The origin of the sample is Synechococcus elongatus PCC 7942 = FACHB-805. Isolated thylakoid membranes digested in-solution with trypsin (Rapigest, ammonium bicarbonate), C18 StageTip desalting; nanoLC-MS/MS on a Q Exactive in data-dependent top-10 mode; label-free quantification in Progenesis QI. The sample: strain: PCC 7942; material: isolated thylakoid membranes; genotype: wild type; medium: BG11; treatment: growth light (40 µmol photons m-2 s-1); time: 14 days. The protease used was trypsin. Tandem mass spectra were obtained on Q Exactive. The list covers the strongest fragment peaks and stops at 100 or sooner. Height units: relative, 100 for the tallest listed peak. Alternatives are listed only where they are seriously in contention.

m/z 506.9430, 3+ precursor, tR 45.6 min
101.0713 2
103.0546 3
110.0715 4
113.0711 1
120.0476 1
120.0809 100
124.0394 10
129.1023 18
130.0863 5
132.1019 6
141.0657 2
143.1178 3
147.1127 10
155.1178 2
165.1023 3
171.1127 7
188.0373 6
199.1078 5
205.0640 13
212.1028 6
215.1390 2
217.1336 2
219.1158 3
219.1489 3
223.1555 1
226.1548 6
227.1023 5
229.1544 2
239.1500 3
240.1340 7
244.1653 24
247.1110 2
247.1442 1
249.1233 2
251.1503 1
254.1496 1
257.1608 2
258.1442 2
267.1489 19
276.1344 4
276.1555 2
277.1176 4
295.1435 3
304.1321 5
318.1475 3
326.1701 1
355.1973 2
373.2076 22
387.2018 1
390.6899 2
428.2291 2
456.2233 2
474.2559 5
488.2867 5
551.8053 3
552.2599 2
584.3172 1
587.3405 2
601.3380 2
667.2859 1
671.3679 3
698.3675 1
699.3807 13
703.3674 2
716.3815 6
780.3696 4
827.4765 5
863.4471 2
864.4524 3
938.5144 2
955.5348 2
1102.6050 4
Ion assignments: 101.0713 (imm(Q)) | 120.0809 (imm(F)) | 129.1023 (y1-H2O) | 130.0863 (y1-NH3) | 143.1178 (a2) | 147.1127 (y1) | 171.1127 (b2) | 205.0640 (internal-GM(+15.99)) | 212.1028 (internal-PN) | 219.1158 (internal-M(+15.99)V-CO) | 219.1489 (internal-VF-CO) | 226.1548 (y2-H2O) | 244.1653 (y2) | 247.1110 (internal-M(+15.99)V) | 247.1442 (internal-VF) | 254.1496 (b3-CH4SO) | 257.1608 (internal-QK) | 276.1344 (internal-FQ) | 304.1321 (internal-GM(+15.99)V) | 318.1475 (b3) | 456.2233 (internal-PNPF) | 488.2867 (y4) | 551.8053 (y9++) | 601.3380 (y10++) | 671.3679 (y12-CH4SO++) | 699.3807 (y6) | 703.3674 (y12++) | 827.4765 (y7) | 938.5144 (y8-NH3) | 955.5348 (y8) | 1102.6050 (y9)
Sequence: IGM(+15.99)VFQKPNPFPK
P(correct): 0.99
Modifications: oxidation on M3
Calculated monoisotopic mass: 1517.8065 Da
Precursor mass error: +0.5 ppm
Explained intensity: 62%
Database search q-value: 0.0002
Measured neutral mass: 1517.807 Da
Residues the ladder does not order: P8-N9, P10-F11